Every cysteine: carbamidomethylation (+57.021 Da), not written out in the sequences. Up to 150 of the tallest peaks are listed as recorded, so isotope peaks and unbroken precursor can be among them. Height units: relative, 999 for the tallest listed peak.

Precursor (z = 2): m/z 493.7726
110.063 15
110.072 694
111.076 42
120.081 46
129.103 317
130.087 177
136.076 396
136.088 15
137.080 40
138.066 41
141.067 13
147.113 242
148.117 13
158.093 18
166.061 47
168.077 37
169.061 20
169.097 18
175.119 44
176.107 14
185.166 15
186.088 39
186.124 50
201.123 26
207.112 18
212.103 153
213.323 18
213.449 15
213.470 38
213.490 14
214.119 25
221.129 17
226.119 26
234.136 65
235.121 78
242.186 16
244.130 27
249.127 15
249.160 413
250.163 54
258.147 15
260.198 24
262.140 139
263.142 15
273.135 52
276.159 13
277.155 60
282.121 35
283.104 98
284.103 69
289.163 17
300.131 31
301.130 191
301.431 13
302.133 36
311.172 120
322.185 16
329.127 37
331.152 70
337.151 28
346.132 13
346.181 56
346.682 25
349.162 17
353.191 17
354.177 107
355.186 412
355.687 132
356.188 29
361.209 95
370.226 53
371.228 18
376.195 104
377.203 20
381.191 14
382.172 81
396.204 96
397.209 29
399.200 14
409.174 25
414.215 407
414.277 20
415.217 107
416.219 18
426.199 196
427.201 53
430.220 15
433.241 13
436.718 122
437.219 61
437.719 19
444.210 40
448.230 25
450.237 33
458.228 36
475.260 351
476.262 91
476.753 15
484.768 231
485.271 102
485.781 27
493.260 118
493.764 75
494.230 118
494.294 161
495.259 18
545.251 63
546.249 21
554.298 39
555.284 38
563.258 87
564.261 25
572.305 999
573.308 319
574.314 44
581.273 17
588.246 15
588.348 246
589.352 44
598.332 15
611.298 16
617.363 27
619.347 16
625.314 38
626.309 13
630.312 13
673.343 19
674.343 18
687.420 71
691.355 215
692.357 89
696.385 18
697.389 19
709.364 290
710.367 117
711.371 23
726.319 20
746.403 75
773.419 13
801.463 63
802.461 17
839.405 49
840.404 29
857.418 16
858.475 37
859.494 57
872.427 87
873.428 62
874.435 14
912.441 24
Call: QGNVIVSNR (confidence 99%)
Modifications: none
Elemental formula: C40H71N15O14
Matched intensity: 15%
Bond coverage: 8 of 8
Protein match: Claudin (cldn15la, B8JLG4)
Peptide ends: one end was not made by the enzyme
Marked peaks:
475.260 y4
588.348 y5
484.768 p-18^2
376.195 y3
485.271 p-18^2 M+1
283.104 b3-17
476.262 y4 M+1
382.172 b4-17
687.420 y6
801.463 y7
175.119 y1
589.352 y5 M+1
186.088 b2
168.077 b2-18
858.475 y8
282.121 b3-18
300.131 b3
169.061 b2-17
158.093 a2
802.461 y7 M+1
289.163 y2
381.191 b4-18
399.200 b4

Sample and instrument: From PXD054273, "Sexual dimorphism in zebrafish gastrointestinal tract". The sample derives from Danio rerio. Recorded for this sample: material: gastrointestinal tract. Digest: trypsin. The peptide ions were fragmented by HCD; the mass spectrometer was Q Exactive HF.